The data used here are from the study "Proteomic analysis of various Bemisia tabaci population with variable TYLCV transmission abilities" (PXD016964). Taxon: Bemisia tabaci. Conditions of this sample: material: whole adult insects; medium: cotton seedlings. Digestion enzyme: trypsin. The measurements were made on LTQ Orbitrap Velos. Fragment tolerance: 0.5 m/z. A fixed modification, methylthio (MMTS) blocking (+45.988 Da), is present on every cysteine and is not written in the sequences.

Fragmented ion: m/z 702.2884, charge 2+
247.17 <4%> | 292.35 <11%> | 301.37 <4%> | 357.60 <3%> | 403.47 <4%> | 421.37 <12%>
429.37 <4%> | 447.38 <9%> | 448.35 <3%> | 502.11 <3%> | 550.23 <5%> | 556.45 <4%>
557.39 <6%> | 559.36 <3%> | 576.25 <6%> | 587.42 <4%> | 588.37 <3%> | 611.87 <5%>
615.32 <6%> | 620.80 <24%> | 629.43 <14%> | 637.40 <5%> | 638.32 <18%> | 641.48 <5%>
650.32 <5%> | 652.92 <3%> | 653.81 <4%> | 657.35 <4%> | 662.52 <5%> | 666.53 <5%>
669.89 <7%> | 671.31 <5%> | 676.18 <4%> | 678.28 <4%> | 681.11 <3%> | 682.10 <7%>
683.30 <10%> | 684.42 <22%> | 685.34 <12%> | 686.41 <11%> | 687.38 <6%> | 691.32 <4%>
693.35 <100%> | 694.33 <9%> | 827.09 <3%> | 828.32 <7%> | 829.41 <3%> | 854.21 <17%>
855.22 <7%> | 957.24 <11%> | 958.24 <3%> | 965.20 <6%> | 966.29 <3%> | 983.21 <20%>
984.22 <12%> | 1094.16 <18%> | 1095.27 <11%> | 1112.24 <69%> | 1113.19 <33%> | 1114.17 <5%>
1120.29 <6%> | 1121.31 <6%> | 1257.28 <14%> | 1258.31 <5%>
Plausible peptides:
1. YKEECEEYHK	90%
Calculated mass: 1402.5533 Da
Mass error: +6.3 ppm
Matched intensity: 62%
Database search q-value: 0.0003
Protein: Tropomyosin (BEMITA_LOCUS3840, A0A9P0A5S8)
Neutral mass: 1402.562 Da
Order taken from the database: C5-E6
Ions assigned:
292.35,b(2)+
421.37,b(3)+
447.38,y(3)+
448.35,y(3)+ 13C
550.23,b(4)+
576.25,y(4)+
620.80,y(9)++
629.43,b(9)++
681.11,b(5)-H2O+
682.10,b(5)-NH3+
693.35,prec-H2O++
828.32,b(6)+
829.41,b(6)+ 13C
854.21,y(6)+
855.22,y(6)+ 13C
957.24,b(7)+
958.24,b(7)+ 13C
965.20,y(7)-H2O+
983.21,y(7)+
984.22,y(7)+ 13C
1112.24,y(8)+
1113.19,y(8)+ 13C
1120.29,b(8)+
1257.28,b(9)+
1258.31,b(9)+ 13C